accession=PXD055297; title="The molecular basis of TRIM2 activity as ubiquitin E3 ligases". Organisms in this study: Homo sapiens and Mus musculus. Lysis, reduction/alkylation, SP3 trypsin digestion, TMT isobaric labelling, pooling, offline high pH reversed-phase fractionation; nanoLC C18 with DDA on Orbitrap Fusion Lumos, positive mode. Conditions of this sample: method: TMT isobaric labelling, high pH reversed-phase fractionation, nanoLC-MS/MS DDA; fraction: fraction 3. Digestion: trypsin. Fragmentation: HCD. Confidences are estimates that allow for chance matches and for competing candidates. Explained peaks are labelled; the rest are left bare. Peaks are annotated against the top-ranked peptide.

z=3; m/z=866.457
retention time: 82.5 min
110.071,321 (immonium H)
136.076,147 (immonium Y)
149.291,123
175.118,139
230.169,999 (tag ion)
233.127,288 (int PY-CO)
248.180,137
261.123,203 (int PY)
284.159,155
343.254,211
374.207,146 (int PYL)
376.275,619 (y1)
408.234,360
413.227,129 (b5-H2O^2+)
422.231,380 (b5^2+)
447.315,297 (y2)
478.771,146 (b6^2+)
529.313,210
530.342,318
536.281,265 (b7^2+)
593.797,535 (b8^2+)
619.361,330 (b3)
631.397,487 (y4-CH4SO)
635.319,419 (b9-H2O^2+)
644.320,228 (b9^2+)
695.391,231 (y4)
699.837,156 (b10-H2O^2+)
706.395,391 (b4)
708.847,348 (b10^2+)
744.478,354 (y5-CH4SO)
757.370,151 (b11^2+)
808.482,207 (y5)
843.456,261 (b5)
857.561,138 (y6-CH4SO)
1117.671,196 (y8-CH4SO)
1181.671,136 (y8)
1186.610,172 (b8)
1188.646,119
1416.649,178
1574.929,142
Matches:
- (+229.16)-FLESHLDDTEPYLLTM(+15.99)AK(+229.16) [0.98]
Modifications: a TMT 6/10/11-plex tag on the N-terminus, oxidation on M16 and a TMT 6/10/11-plex tag on K18
Elemental formula: C112[13C]8H187N23[15N]2O36S
Calculated monoisotopic mass: 2596.3500 Da
Bonds covered: 13 of 17
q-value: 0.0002
Source protein: Telomeric repeat-binding factor 2 (Terf2, O35144)
Neutral mass: 2596.349 Da